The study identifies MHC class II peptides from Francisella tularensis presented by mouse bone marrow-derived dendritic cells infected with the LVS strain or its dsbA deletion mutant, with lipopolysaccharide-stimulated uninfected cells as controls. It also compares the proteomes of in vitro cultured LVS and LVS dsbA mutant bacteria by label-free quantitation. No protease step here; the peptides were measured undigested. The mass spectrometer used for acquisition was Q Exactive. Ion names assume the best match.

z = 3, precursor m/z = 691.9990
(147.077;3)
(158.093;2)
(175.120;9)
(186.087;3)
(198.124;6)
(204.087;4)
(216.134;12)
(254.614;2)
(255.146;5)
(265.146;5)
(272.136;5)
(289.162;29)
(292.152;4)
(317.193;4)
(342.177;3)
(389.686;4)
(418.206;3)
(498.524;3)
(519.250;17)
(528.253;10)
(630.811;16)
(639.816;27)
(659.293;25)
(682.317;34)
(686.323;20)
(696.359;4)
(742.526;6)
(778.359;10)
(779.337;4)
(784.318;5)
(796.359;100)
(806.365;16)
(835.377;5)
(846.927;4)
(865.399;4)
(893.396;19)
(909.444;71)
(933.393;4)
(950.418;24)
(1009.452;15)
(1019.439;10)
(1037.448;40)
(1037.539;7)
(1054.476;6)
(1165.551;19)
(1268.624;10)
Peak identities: 158.093 = y(1)-NH3+, 175.120 = y(1)+, 198.124 = int(SK-H2O), 216.134 = int(SK), 272.136 = y(2)-NH3+, 289.162 = y(2)+, 418.206 = y(3)+, 519.250 = y(4)+, 528.253 = b(5)+, 630.811 = b(12)-H2O++, 639.816 = b(12)++, 659.293 = b(6)+, 682.317 = y(5)+, 686.323 = prec-NH3+++, 779.337 = y(6)-NH3+, 796.359 = y(6)+, 806.365 = b(7)+, 865.399 = a(8)+, 893.396 = b(8)+, 909.444 = y(7)+, 933.393 = b(9)-NH3+, 950.418 = b(9)+, 1009.452 = a(10)+, 1019.439 = b(10)-H2O+, 1037.448 = b(10)+, 1037.539 = y(8)+, 1165.551 = b(11)+, 1268.624 = y(11)+
Suggested sequence: AARDNMFSGSKINYTENR [99%]
Modified residues: none; Formula: C86H136N28O30S; Calculated monoisotopic mass: 2072.9698 Da; Intensity explained: 87%; Bonds covered: 13 of 17; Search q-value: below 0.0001; Source protein: Glucose-6-phosphate isomerase (Gpi, P06745); Position in protein: 79-96; Species: Mus musculus